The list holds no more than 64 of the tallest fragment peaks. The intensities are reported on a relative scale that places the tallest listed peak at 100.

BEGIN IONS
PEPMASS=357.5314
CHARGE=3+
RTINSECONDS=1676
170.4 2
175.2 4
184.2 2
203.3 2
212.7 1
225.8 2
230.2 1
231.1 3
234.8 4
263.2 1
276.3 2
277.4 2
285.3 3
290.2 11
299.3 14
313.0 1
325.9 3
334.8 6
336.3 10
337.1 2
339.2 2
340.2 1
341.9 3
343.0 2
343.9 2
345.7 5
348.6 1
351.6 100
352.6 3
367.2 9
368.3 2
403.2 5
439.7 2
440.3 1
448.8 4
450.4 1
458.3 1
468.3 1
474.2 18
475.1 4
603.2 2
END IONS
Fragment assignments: 175.2 [y1 +R]; 290.2 [y2 +D]; 403.2 [y3 +I]; 474.2 [y4 +A]; 603.2 [y5 +E]; 367.2 [b1 +(tmt)-H]; 299.3 [b3²⁺ +TE]; 334.8 [b4²⁺ +A]; 448.8 [b6²⁺ +ID]; 339.2 [a1]; 351.6 [precursor-H2O³⁺]; 368.3 [b1 13C]; 475.1 [y4 13C]
Putative peptide: (tmt)-HTEAIDR, probability 99%
PTMs: a TMT 6/10/11-plex tag on the N-terminus; Calculated mass: 1069.5719 Da; Error: +0.4 ppm; Share of listed intensity explained: 73%; Cleavages seen: 6 of 6; From protein: Nucleolar pre-ribosomal-associated protein 1 (PAPYR_2787, A0ABQ8UR54); Order not fixed by the main ion series: none

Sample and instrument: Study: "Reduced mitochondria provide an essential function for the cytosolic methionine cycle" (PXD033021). This one is from Paratrimastix pyriformis. Conditions of this sample: material: cells; tmt channels: differential centrifugation subcellular fractions (LOPIT). The digesting enzyme was trypsin. Instrument: Orbitrap Fusion, CID. Fragment m/z values are accurate only to about 0.5.